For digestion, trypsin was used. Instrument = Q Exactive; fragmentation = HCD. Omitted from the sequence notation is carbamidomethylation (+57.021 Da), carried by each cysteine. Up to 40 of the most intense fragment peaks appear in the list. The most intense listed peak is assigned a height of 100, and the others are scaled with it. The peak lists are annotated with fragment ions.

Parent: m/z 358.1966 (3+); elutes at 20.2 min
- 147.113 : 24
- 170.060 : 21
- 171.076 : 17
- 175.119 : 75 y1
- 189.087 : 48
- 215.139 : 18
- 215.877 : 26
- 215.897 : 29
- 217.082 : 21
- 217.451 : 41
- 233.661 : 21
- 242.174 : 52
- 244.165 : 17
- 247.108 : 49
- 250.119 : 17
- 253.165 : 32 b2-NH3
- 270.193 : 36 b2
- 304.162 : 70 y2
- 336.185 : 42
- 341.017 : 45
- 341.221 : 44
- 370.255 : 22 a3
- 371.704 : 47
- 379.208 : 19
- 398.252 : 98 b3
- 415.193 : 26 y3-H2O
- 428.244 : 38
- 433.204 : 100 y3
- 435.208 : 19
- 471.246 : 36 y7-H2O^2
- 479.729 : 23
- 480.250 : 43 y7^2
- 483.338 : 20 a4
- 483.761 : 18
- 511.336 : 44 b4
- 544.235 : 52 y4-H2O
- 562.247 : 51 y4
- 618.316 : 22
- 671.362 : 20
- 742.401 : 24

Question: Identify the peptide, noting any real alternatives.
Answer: IRQLEEER
Match confidence: 99%

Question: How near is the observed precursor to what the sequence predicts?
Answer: Compared with the calculated m/z (358.1964), the error amounts to +0.7 ppm.

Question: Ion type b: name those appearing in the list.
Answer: b2, b3 and b4.

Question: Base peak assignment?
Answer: m/z 433.204: y3, the last 3 residues (EER), charge 1+.

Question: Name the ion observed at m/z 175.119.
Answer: The ion y1 accounts for m/z 175.119: the last residue (R), charge 1+.